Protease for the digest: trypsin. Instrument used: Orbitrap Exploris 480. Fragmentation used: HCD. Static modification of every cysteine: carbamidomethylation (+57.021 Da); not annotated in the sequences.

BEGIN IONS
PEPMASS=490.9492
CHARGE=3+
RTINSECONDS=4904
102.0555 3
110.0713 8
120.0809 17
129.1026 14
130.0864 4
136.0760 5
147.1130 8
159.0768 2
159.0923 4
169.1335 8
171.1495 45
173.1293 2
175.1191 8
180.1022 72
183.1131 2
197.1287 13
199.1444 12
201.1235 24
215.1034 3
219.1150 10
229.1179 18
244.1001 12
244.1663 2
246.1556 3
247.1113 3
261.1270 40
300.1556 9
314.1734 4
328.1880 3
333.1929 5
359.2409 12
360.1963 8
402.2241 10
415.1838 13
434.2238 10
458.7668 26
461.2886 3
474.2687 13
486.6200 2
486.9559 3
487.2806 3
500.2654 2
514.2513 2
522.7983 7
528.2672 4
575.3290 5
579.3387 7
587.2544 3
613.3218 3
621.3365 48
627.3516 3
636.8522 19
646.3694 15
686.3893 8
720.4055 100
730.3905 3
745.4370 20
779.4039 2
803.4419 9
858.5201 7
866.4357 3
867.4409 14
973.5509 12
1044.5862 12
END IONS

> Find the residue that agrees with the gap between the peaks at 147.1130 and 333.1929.
They sit 186.0799 apart, and that matches tryptophan (W) (residue mass 186.0793).

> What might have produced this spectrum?
  VVDLADIVANKWK	99%

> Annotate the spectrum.
171.1495 [a2+], 745.4370 [y6+], 636.8522 [y11++], 646.3694 [y5+], 129.1026 [y1-H2O+], 415.1838 [int DLAD], 199.1444 [b2+], 973.5509 [y8+], 1044.5862 [y9+], 300.1556 [int DLA], 686.3893 [y12++], 147.1130 [y1+], 522.7983 [y9++], 858.5201 [y7+], 579.3387 [y10++], 575.3290 [y4+], 333.1929 [y2+], 159.0923 [immonium W], 314.1734 [b3+], 130.0864 [y1-NH3+], 487.2806 [y8++], 613.3218 [b6+], 328.1880 [int VDL], 461.2886 [y3+], 500.2654 [int ANKW]
Probably mixed in: LM(ox)VFDLAR [z=2] - 175.1191 [y1+], 246.1556 [y2+], 261.1270 [b2+], 359.2409 [y3+], 360.1963 [b3+], 474.2687 [y4+], 621.3365 [y5+], 720.4055 [y6+], 867.4409 [y7+]